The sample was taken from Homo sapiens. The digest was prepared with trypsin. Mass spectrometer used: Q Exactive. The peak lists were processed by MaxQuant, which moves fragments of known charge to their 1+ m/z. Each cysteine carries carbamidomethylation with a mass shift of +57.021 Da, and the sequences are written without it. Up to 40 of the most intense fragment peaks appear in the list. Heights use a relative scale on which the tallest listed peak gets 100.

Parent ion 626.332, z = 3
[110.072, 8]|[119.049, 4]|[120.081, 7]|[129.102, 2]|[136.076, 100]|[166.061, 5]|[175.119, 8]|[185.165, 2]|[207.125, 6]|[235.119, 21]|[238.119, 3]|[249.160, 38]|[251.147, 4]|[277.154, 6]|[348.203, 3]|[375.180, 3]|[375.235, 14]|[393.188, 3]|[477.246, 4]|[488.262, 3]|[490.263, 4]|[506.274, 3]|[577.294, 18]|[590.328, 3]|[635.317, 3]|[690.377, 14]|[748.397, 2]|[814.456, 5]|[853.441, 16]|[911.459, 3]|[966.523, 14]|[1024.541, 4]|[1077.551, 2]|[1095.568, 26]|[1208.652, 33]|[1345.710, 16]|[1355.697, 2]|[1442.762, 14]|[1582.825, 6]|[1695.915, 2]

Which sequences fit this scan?
YLGTPHLELYLSDSLR
Estimated probability: 99%

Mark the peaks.
ion	m/z
immonium H	110.072
immonium Y	136.076
y1	175.119
internal-PH-CO	207.125
internal-PH	235.119
a2	249.160
b2	277.154
internal-PHL	348.203
y3	375.235
internal-GTPH	393.188
internal-PHLE	477.246
y4	490.263
y5	577.294
internal-PHLEL	590.328
y6	690.377
y7	853.441
b8	911.459
y8	966.523
b9	1024.541
y9-H2O	1077.551
y9	1095.568
y10	1208.652
y11	1345.710
y12	1442.762
y14-H2O	1582.825
y15-H2O	1695.915

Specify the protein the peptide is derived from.
Protein FAM83D (FAM83D, Q9H4H8), residues 510 to 525.

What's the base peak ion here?
m/z: 136.076 | Ion: immonium Y | Description: the immonium ion of tyrosine